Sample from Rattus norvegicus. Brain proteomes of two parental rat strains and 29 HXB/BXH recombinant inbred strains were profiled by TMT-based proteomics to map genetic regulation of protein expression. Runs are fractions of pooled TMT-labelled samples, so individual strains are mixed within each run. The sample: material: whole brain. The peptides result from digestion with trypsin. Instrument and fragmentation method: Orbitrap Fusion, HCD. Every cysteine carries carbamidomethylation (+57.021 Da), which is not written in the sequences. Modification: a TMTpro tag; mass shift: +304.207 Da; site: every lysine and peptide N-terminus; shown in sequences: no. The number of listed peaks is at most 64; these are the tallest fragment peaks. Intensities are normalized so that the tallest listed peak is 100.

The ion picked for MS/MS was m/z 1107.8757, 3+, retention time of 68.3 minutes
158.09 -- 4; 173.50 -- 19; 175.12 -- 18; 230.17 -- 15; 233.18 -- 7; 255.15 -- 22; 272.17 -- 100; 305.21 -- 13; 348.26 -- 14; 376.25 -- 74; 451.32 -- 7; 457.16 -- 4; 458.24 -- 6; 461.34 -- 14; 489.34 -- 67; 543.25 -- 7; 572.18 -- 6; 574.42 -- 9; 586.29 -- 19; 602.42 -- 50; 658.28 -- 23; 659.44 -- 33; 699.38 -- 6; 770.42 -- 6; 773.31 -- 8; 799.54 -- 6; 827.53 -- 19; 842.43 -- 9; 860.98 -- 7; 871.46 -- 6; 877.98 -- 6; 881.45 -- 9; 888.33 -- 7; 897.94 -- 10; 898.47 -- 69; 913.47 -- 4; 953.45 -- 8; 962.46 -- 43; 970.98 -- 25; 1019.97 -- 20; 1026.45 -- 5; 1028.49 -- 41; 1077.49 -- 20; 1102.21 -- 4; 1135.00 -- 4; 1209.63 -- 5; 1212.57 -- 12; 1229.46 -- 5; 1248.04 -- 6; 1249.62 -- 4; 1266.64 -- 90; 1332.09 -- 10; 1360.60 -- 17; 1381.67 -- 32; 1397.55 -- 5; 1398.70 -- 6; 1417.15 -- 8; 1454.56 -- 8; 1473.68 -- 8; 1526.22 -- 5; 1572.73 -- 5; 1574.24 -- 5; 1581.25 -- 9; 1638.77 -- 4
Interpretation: ALLGPAPEDDDERAADDGPVDQALGAGEPR, 0.99
Calculated mass: 3320.6081 Da; Backbone bonds with an ion: 22 of 29; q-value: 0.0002
Interpreted peaks: y1-17 = 158.09; y1 = 175.12; y2-17 = 255.15; y2 = 272.17; whole tag = 305.21; a1 = 348.26; b1 = 376.25; internal PEDD = 457.16; y4 = 458.24; a2 = 461.34; b2 = 489.34; internal PEDDD = 572.18; a3 = 574.42; y6 = 586.29; b3 = 602.42; b4 = 659.44; y7 = 699.38; y8 = 770.42; a6 = 799.54; b6 = 827.53; b13(2+) = 842.43; y9-17 = 881.45; y18(2+) = 897.94; y9 = 898.47; b15(2+) = 913.47; y19-18(2+) = 953.45; y19(2+) = 962.46; b16(2+) = 970.98; y20(2+) = 1019.97; b17(2+) = 1028.49; y21(2+) = 1077.49; p-17(3+) = 1102.21; y22(2+) = 1135.00; y12 = 1209.63; b21(2+) = 1212.57; y24(2+) = 1248.04; y13-17 = 1249.62; y13 = 1266.64; y26(2+) = 1332.09; y27(2+) = 1360.60; y14 = 1381.67; b11 = 1398.70; y28(2+) = 1417.15; y29(2+) = 1473.68; y17 = 1638.77